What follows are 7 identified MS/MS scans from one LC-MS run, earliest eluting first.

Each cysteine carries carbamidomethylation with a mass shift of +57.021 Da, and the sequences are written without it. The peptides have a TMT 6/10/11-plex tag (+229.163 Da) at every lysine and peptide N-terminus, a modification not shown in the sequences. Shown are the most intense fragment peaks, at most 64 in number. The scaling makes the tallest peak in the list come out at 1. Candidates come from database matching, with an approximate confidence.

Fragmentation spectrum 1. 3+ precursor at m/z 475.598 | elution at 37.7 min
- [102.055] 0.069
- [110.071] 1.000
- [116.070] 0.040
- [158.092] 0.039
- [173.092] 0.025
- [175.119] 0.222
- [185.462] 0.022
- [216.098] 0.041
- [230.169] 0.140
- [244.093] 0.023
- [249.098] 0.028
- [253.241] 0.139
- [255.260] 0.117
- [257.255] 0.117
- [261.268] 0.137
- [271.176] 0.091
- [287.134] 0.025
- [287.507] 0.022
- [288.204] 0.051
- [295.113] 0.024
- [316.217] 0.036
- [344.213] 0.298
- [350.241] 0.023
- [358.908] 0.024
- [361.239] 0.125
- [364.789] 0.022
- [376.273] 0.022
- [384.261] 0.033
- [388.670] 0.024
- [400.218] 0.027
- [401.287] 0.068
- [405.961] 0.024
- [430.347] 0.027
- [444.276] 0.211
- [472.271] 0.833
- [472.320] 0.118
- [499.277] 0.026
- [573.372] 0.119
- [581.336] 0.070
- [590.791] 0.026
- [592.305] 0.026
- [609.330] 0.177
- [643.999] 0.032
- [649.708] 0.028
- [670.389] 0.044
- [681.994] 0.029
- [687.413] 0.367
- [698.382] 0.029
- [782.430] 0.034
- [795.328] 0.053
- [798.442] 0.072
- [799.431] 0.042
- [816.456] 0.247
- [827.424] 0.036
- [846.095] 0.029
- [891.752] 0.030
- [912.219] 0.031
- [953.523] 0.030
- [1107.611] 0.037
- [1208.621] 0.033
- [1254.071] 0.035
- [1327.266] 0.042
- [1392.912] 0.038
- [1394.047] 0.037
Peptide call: NQHENTALLR (almost certain, 99%)
Modifications: only the fixed ones
Neutral mass: 1423.772 Da
Peak annotations:
- [102.055] 0.069 [immonium E]
- [110.071] 1.000 [immonium H]
- [116.070] 0.040 [n/a]
- [158.092] 0.039 [y1-NH3]
- [173.092] 0.025 [TA internal]
- [175.119] 0.222 [y1]
- [185.462] 0.022 [n/a]
- [216.098] 0.041 [NT internal]
- [230.169] 0.140 [intact tag]
- [244.093] 0.023 [EN internal]
- [249.098] 0.028 [n/a]
- [253.241] 0.139 [n/a]
- [255.260] 0.117 [n/a]
- [257.255] 0.117 [n/a]
- [261.268] 0.137 [n/a]
- [271.176] 0.091 [y2-NH3]
- [287.134] 0.025 [NTA internal]
- [287.507] 0.022 [n/a]
- [288.204] 0.051 [y2]
- [295.113] 0.024 [n/a]
- [316.217] 0.036 [a1]
- [344.213] 0.298 [b1]
- [350.241] 0.023 [n/a]
- [358.908] 0.024 [n/a]
- [361.239] 0.125 [n/a]
- [364.789] 0.022 [n/a]
- [376.273] 0.022 [n/a]
- [384.261] 0.033 [y3-NH3]
- [388.670] 0.024 [n/a]
- [400.218] 0.027 [y7-NH3++]
- [401.287] 0.068 [y3]
- [405.961] 0.024 [n/a]
- [430.347] 0.027 [n/a]
- [444.276] 0.211 [a2]
- [472.271] 0.833 [b2]
- [472.320] 0.118 [y4]
- [499.277] 0.026 [n/a]
- [573.372] 0.119 [y5]
- [581.336] 0.070 [a3]
- [590.791] 0.026 [n/a]
- [592.305] 0.026 [b3-NH3]
- [609.330] 0.177 [b3]
- [643.999] 0.032 [n/a]
- [649.708] 0.028 [n/a]
- [670.389] 0.044 [y6-NH3]
- [681.994] 0.029 [n/a]
- [687.413] 0.367 [y6]
- [698.382] 0.029 [n/a]
- [782.430] 0.034 [n/a]
- [795.328] 0.053 [n/a]
- [798.442] 0.072 [y7-H2O]
- [799.431] 0.042 [y7-NH3]
- [816.456] 0.247 [y7]
- [827.424] 0.036 [n/a]
- [846.095] 0.029 [n/a]
- [891.752] 0.030 [n/a]
- [912.219] 0.031 [n/a]
- [953.523] 0.030 [y8]
- [1107.611] 0.037 [n/a]
- [1208.621] 0.033 [n/a]
- [1254.071] 0.035 [n/a]
- [1327.266] 0.042 [n/a]
- [1392.912] 0.038 [n/a]
- [1394.047] 0.037 [n/a]

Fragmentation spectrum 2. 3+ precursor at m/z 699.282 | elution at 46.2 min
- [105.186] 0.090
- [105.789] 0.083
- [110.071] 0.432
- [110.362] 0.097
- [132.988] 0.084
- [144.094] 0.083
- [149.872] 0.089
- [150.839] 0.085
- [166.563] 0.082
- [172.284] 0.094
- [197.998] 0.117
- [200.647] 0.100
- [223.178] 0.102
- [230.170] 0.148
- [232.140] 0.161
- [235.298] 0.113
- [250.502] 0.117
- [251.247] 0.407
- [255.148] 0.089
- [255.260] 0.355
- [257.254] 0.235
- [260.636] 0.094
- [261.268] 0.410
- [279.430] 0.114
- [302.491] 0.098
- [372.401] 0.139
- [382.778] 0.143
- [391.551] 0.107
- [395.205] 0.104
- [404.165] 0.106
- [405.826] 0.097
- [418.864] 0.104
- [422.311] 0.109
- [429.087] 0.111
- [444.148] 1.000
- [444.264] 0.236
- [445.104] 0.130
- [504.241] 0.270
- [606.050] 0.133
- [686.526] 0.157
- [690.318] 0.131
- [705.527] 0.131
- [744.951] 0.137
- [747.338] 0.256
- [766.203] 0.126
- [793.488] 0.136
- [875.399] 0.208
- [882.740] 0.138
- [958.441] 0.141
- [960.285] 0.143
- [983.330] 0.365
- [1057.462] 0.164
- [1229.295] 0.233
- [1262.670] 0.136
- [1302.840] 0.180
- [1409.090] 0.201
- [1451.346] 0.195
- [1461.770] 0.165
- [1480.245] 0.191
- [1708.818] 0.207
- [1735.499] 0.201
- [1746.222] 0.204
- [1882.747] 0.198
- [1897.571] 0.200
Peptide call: CGGWGQTHCDSCGGDGR (highly likely, 90%)
Modifications: only the fixed ones
Neutral mass: 2094.824 Da
Peak annotations:
- [105.186] 0.090 [n/a]
- [105.789] 0.083 [n/a]
- [110.071] 0.432 [immonium H]
- [110.362] 0.097 [n/a]
- [132.988] 0.084 [n/a]
- [144.094] 0.083 [n/a]
- [149.872] 0.089 [n/a]
- [150.839] 0.085 [n/a]
- [166.563] 0.082 [n/a]
- [172.284] 0.094 [n/a]
- [197.998] 0.117 [n/a]
- [200.647] 0.100 [n/a]
- [223.178] 0.102 [n/a]
- [230.170] 0.148 [intact tag]
- [232.140] 0.161 [y2]
- [235.298] 0.113 [n/a]
- [250.502] 0.117 [n/a]
- [251.247] 0.407 [n/a]
- [255.148] 0.089 [n/a]
- [255.260] 0.355 [n/a]
- [257.254] 0.235 [n/a]
- [260.636] 0.094 [n/a]
- [261.268] 0.410 [n/a]
- [279.430] 0.114 [n/a]
- [302.491] 0.098 [n/a]
- [372.401] 0.139 [n/a]
- [382.778] 0.143 [n/a]
- [391.551] 0.107 [n/a]
- [395.205] 0.104 [n/a]
- [404.165] 0.106 [n/a]
- [405.826] 0.097 [n/a]
- [418.864] 0.104 [n/a]
- [422.311] 0.109 [n/a]
- [429.087] 0.111 [n/a]
- [444.148] 1.000 [n/a]
- [444.264] 0.236 [n/a]
- [445.104] 0.130 [n/a]
- [504.241] 0.270 [b3]
- [606.050] 0.133 [n/a]
- [686.526] 0.157 [n/a]
- [690.318] 0.131 [b4]
- [705.527] 0.131 [n/a]
- [744.951] 0.137 [n/a]
- [747.338] 0.256 [b5]
- [766.203] 0.126 [n/a]
- [793.488] 0.136 [n/a]
- [875.399] 0.208 [b6]
- [882.740] 0.138 [n/a]
- [958.441] 0.141 [b7-H2O]
- [960.285] 0.143 [n/a]
- [983.330] 0.365 [y9]
- [1057.462] 0.164 [n/a]
- [1229.295] 0.233 [n/a]
- [1262.670] 0.136 [n/a]
- [1302.840] 0.180 [n/a]
- [1409.090] 0.201 [n/a]
- [1451.346] 0.195 [n/a]
- [1461.770] 0.165 [n/a]
- [1480.245] 0.191 [n/a]
- [1708.818] 0.207 [n/a]
- [1735.499] 0.201 [n/a]
- [1746.222] 0.204 [n/a]
- [1882.747] 0.198 [n/a]
- [1897.571] 0.200 [n/a]

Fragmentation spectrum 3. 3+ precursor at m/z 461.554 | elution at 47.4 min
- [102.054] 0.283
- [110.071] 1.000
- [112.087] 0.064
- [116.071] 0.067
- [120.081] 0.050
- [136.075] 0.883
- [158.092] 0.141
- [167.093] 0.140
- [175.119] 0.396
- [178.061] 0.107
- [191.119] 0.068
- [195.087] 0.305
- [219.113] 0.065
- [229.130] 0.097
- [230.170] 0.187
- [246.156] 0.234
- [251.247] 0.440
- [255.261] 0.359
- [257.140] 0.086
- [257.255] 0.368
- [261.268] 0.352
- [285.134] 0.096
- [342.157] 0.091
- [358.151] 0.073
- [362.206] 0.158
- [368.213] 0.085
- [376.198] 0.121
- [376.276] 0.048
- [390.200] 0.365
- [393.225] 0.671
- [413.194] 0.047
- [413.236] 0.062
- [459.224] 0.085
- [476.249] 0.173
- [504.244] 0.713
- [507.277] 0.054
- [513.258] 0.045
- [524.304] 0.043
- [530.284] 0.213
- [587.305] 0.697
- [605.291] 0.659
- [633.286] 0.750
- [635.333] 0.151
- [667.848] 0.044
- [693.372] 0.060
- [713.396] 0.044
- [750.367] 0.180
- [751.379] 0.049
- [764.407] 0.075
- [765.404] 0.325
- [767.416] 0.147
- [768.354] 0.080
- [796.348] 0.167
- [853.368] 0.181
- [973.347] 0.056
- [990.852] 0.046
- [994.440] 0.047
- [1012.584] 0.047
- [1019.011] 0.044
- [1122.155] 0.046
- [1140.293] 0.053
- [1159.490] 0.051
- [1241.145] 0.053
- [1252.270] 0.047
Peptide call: CNEYGHFAR (almost certain, 99%)
Modifications: only the fixed ones
Neutral mass: 1381.640 Da
Peak annotations:
- [102.054] 0.283 [immonium E]
- [110.071] 1.000 [immonium H]
- [112.087] 0.064 [immonium R-NH3]
- [116.071] 0.067 [n/a]
- [120.081] 0.050 [immonium F]
- [136.075] 0.883 [immonium Y]
- [158.092] 0.141 [y1-NH3]
- [167.093] 0.140 [GH-CO internal]
- [175.119] 0.396 [y1]
- [178.061] 0.107 [n/a]
- [191.119] 0.068 [FA-CO internal]
- [195.087] 0.305 [GH internal]
- [219.113] 0.065 [FA internal]
- [229.130] 0.097 [y2-NH3]
- [230.170] 0.187 [intact tag]
- [246.156] 0.234 [y2]
- [251.247] 0.440 [n/a]
- [255.261] 0.359 [n/a]
- [257.140] 0.086 [HF-CO internal]
- [257.255] 0.368 [n/a]
- [261.268] 0.352 [n/a]
- [285.134] 0.096 [HF internal]
- [342.157] 0.091 [GHF internal]
- [358.151] 0.073 [YGH internal]
- [362.206] 0.158 [a1]
- [368.213] 0.085 [n/a]
- [376.198] 0.121 [y3-NH3]
- [376.276] 0.048 [n/a]
- [390.200] 0.365 [b1]
- [393.225] 0.671 [y3]
- [413.194] 0.047 [GHFA internal]
- [413.236] 0.062 [n/a]
- [459.224] 0.085 [n/a]
- [476.249] 0.173 [a2]
- [504.244] 0.713 [b2]
- [507.277] 0.054 [n/a]
- [513.258] 0.045 [y4-NH3]
- [524.304] 0.043 [n/a]
- [530.284] 0.213 [y4]
- [587.305] 0.697 [y5]
- [605.291] 0.659 [a3]
- [633.286] 0.750 [b3]
- [635.333] 0.151 [n/a]
- [667.848] 0.044 [n/a]
- [693.372] 0.060 [n/a]
- [713.396] 0.044 [n/a]
- [750.367] 0.180 [y6]
- [751.379] 0.049 [n/a]
- [764.407] 0.075 [n/a]
- [765.404] 0.325 [n/a]
- [767.416] 0.147 [n/a]
- [768.354] 0.080 [a4]
- [796.348] 0.167 [b4]
- [853.368] 0.181 [b5]
- [973.347] 0.056 [n/a]
- [990.852] 0.046 [n/a]
- [994.440] 0.047 [n/a]
- [1012.584] 0.047 [n/a]
- [1019.011] 0.044 [n/a]
- [1122.155] 0.046 [n/a]
- [1140.293] 0.053 [n/a]
- [1159.490] 0.051 [n/a]
- [1241.145] 0.053 [n/a]
- [1252.270] 0.047 [n/a]

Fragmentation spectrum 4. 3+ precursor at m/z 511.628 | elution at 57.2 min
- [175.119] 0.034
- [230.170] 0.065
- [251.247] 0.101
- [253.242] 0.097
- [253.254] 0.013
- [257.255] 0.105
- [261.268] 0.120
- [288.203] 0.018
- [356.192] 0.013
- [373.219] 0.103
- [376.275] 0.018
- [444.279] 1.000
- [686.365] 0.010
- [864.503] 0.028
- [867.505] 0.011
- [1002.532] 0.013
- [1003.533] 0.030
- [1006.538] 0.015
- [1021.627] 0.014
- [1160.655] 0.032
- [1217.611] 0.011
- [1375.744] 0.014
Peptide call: LKTEDDPTR (highly likely, 90%)
Modifications: only the fixed ones
Neutral mass: 1531.862 Da
Peak annotations:
- [175.119] 0.034 [y1]
- [230.170] 0.065 [intact tag]
- [251.247] 0.101 [n/a]
- [253.242] 0.097 [n/a]
- [253.254] 0.013 [n/a]
- [257.255] 0.105 [n/a]
- [261.268] 0.120 [n/a]
- [288.203] 0.018 [n/a]
- [356.192] 0.013 [y3-NH3]
- [373.219] 0.103 [y3]
- [376.275] 0.018 [n/a]
- [444.279] 1.000 [n/a]
- [686.365] 0.010 [n/a]
- [864.503] 0.028 [n/a]
- [867.505] 0.011 [n/a]
- [1002.532] 0.013 [n/a]
- [1003.533] 0.030 [n/a]
- [1006.538] 0.015 [n/a]
- [1021.627] 0.014 [n/a]
- [1160.655] 0.032 [b6]
- [1217.611] 0.011 [n/a]
- [1375.744] 0.014 [n/a]

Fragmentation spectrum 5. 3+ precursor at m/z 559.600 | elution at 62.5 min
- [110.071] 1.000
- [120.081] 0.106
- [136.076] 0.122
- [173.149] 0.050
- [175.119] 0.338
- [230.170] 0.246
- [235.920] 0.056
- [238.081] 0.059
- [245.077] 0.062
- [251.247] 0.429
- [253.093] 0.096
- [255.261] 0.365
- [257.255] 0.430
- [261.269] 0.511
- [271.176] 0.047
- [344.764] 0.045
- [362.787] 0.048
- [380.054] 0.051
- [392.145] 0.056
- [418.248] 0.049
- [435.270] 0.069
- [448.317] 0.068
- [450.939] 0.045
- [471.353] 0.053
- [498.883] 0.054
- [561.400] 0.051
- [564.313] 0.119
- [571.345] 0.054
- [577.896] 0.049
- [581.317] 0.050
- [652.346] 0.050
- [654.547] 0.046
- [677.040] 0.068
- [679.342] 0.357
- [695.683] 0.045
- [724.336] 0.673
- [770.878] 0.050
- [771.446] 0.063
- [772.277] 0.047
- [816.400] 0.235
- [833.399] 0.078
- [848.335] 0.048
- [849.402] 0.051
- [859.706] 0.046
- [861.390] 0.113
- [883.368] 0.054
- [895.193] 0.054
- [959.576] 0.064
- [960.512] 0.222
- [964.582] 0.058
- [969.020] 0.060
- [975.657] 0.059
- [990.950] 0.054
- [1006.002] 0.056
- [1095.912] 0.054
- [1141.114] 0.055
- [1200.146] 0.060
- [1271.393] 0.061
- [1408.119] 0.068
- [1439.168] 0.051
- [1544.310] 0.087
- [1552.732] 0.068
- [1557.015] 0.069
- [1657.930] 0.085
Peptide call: SEYDHHDEFLR (almost certain, 99%)
Modifications: only the fixed ones
Neutral mass: 1675.778 Da
Peak annotations:
- [110.071] 1.000 [immonium H]
- [120.081] 0.106 [immonium F]
- [136.076] 0.122 [immonium Y]
- [173.149] 0.050 [n/a]
- [175.119] 0.338 [y1]
- [230.170] 0.246 [intact tag]
- [235.920] 0.056 [n/a]
- [238.081] 0.059 [n/a]
- [245.077] 0.062 [DE internal]
- [251.247] 0.429 [n/a]
- [253.093] 0.096 [DH internal]
- [255.261] 0.365 [n/a]
- [257.255] 0.430 [n/a]
- [261.269] 0.511 [n/a]
- [271.176] 0.047 [y2-NH3]
- [344.764] 0.045 [n/a]
- [362.787] 0.048 [n/a]
- [380.054] 0.051 [n/a]
- [392.145] 0.056 [DEF internal]
- [418.248] 0.049 [a2]
- [435.270] 0.069 [y3]
- [448.317] 0.068 [n/a]
- [450.939] 0.045 [n/a]
- [471.353] 0.053 [n/a]
- [498.883] 0.054 [n/a]
- [561.400] 0.051 [n/a]
- [564.313] 0.119 [y4]
- [571.345] 0.054 [n/a]
- [577.896] 0.049 [n/a]
- [581.317] 0.050 [a3]
- [652.346] 0.050 [n/a]
- [654.547] 0.046 [n/a]
- [677.040] 0.068 [n/a]
- [679.342] 0.357 [y5]
- [695.683] 0.045 [n/a]
- [724.336] 0.673 [b4]
- [770.878] 0.050 [n/a]
- [771.446] 0.063 [n/a]
- [772.277] 0.047 [n/a]
- [816.400] 0.235 [y6]
- [833.399] 0.078 [a5]
- [848.335] 0.048 [n/a]
- [849.402] 0.051 [n/a]
- [859.706] 0.046 [n/a]
- [861.390] 0.113 [b5]
- [883.368] 0.054 [n/a]
- [895.193] 0.054 [n/a]
- [959.576] 0.064 [n/a]
- [960.512] 0.222 [n/a]
- [964.582] 0.058 [n/a]
- [969.020] 0.060 [n/a]
- [975.657] 0.059 [n/a]
- [990.950] 0.054 [n/a]
- [1006.002] 0.056 [n/a]
- [1095.912] 0.054 [n/a]
- [1141.114] 0.055 [n/a]
- [1200.146] 0.060 [n/a]
- [1271.393] 0.061 [n/a]
- [1408.119] 0.068 [n/a]
- [1439.168] 0.051 [n/a]
- [1544.310] 0.087 [n/a]
- [1552.732] 0.068 [n/a]
- [1557.015] 0.069 [n/a]
- [1657.930] 0.085 [n/a]

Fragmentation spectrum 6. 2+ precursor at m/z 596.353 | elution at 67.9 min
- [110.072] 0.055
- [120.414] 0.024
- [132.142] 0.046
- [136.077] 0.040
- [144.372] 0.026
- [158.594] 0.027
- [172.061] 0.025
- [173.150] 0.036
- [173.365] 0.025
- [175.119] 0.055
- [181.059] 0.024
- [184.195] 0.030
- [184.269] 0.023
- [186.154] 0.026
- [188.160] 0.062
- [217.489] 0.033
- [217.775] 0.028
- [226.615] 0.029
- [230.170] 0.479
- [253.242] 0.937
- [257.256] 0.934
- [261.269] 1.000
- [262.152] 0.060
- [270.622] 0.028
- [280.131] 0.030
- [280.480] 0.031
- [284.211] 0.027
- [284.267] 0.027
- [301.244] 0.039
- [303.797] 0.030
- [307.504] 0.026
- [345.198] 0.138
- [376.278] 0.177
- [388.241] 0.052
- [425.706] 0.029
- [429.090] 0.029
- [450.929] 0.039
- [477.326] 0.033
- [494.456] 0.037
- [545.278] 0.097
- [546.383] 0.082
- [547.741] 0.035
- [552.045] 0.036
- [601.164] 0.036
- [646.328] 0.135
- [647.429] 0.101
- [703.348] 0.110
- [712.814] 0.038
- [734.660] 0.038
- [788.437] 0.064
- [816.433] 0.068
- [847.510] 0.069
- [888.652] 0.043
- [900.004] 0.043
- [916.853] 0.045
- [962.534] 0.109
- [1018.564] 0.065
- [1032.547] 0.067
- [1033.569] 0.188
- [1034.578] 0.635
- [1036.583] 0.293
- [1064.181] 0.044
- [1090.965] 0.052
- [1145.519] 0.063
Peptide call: DAETGLK (highly likely, 90%)
Modifications: only the fixed ones
Neutral mass: 1190.691 Da
Peak annotations:
- [110.072] 0.055 [n/a]
- [120.414] 0.024 [n/a]
- [132.142] 0.046 [n/a]
- [136.077] 0.040 [n/a]
- [144.372] 0.026 [n/a]
- [158.594] 0.027 [n/a]
- [172.061] 0.025 [n/a]
- [173.150] 0.036 [n/a]
- [173.365] 0.025 [n/a]
- [175.119] 0.055 [n/a]
- [181.059] 0.024 [n/a]
- [184.195] 0.030 [n/a]
- [184.269] 0.023 [n/a]
- [186.154] 0.026 [n/a]
- [188.160] 0.062 [n/a]
- [217.489] 0.033 [n/a]
- [217.775] 0.028 [n/a]
- [226.615] 0.029 [n/a]
- [230.170] 0.479 [intact tag]
- [253.242] 0.937 [n/a]
- [257.256] 0.934 [n/a]
- [261.269] 1.000 [n/a]
- [262.152] 0.060 [n/a]
- [270.622] 0.028 [n/a]
- [280.131] 0.030 [n/a]
- [280.480] 0.031 [n/a]
- [284.211] 0.027 [n/a]
- [284.267] 0.027 [n/a]
- [301.244] 0.039 [n/a]
- [303.797] 0.030 [n/a]
- [307.504] 0.026 [n/a]
- [345.198] 0.138 [b1]
- [376.278] 0.177 [y1]
- [388.241] 0.052 [a2]
- [425.706] 0.029 [n/a]
- [429.090] 0.029 [n/a]
- [450.929] 0.039 [n/a]
- [477.326] 0.033 [n/a]
- [494.456] 0.037 [n/a]
- [545.278] 0.097 [b3]
- [546.383] 0.082 [y3]
- [547.741] 0.035 [n/a]
- [552.045] 0.036 [n/a]
- [601.164] 0.036 [n/a]
- [646.328] 0.135 [b4]
- [647.429] 0.101 [y4]
- [703.348] 0.110 [b5]
- [712.814] 0.038 [n/a]
- [734.660] 0.038 [n/a]
- [788.437] 0.064 [a6]
- [816.433] 0.068 [b6]
- [847.510] 0.069 [y6]
- [888.652] 0.043 [n/a]
- [900.004] 0.043 [n/a]
- [916.853] 0.045 [n/a]
- [962.534] 0.109 [n/a]
- [1018.564] 0.065 [n/a]
- [1032.547] 0.067 [n/a]
- [1033.569] 0.188 [n/a]
- [1034.578] 0.635 [n/a]
- [1036.583] 0.293 [n/a]
- [1064.181] 0.044 [n/a]
- [1090.965] 0.052 [n/a]
- [1145.519] 0.063 [n/a]

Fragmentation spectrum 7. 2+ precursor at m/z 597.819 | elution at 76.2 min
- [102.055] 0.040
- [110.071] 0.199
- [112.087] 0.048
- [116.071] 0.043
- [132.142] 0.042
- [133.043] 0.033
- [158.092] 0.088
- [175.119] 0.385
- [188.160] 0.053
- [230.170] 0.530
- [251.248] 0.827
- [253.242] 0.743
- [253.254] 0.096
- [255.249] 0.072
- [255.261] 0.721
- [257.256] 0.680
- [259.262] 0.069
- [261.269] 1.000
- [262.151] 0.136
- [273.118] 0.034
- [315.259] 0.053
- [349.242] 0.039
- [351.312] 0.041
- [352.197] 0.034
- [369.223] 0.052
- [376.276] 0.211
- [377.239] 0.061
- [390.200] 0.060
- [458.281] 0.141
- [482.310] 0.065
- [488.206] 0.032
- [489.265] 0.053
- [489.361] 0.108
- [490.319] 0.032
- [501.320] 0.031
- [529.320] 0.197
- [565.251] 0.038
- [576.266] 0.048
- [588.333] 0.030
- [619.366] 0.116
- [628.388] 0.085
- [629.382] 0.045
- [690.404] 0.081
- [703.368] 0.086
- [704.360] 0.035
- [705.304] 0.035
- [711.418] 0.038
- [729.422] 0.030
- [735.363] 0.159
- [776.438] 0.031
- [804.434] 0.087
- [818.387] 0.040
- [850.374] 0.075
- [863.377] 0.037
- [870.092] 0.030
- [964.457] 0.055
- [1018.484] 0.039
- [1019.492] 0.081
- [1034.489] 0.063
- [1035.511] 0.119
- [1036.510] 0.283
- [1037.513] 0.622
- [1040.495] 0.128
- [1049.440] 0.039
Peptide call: FIEANESR (highly likely, 90%)
Modifications: only the fixed ones
Neutral mass: 1193.623 Da
Peak annotations:
- [102.055] 0.040 [immonium E]
- [110.071] 0.199 [n/a]
- [112.087] 0.048 [immonium R-NH3]
- [116.071] 0.043 [n/a]
- [132.142] 0.042 [n/a]
- [133.043] 0.033 [n/a]
- [158.092] 0.088 [y1-NH3]
- [175.119] 0.385 [y1]
- [188.160] 0.053 [n/a]
- [230.170] 0.530 [intact tag]
- [251.248] 0.827 [n/a]
- [253.242] 0.743 [n/a]
- [253.254] 0.096 [n/a]
- [255.249] 0.072 [n/a]
- [255.261] 0.721 [n/a]
- [257.256] 0.680 [n/a]
- [259.262] 0.069 [n/a]
- [261.269] 1.000 [n/a]
- [262.151] 0.136 [y2]
- [273.118] 0.034 [n/a]
- [315.259] 0.053 [n/a]
- [349.242] 0.039 [a1]
- [351.312] 0.041 [n/a]
- [352.197] 0.034 [n/a]
- [369.223] 0.052 [n/a]
- [376.276] 0.211 [n/a]
- [377.239] 0.061 [b1]
- [390.200] 0.060 [n/a]
- [458.281] 0.141 [n/a]
- [482.310] 0.065 [n/a]
- [488.206] 0.032 [y4-NH3]
- [489.265] 0.053 [n/a]
- [489.361] 0.108 [n/a]
- [490.319] 0.032 [b2]
- [501.320] 0.031 [n/a]
- [529.320] 0.197 [n/a]
- [565.251] 0.038 [n/a]
- [576.266] 0.048 [y5]
- [588.333] 0.030 [n/a]
- [619.366] 0.116 [b3]
- [628.388] 0.085 [n/a]
- [629.382] 0.045 [n/a]
- [690.404] 0.081 [b4]
- [703.368] 0.086 [n/a]
- [704.360] 0.035 [n/a]
- [705.304] 0.035 [y6]
- [711.418] 0.038 [n/a]
- [729.422] 0.030 [n/a]
- [735.363] 0.159 [n/a]
- [776.438] 0.031 [n/a]
- [804.434] 0.087 [b5]
- [818.387] 0.040 [y7]
- [850.374] 0.075 [n/a]
- [863.377] 0.037 [n/a]
- [870.092] 0.030 [n/a]
- [964.457] 0.055 [n/a]
- [1018.484] 0.039 [n/a]
- [1019.492] 0.081 [n/a]
- [1034.489] 0.063 [n/a]
- [1035.511] 0.119 [n/a]
- [1036.510] 0.283 [n/a]
- [1037.513] 0.622 [n/a]
- [1040.495] 0.128 [n/a]
- [1049.440] 0.039 [n/a]

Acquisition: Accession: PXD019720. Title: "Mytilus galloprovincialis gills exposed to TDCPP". Sample from Mytilus galloprovincialis. Conditions of this sample: run type: fraction series; material: gills; mixed conditions: control, solvent control (acetone) and TDCPP 10 µg/L at 7 and 28 days; extract: high pH reversed-phase peptide fraction; fraction: fraction 3. The protease used was trypsin. Instrument | LTQ Orbitrap Elite.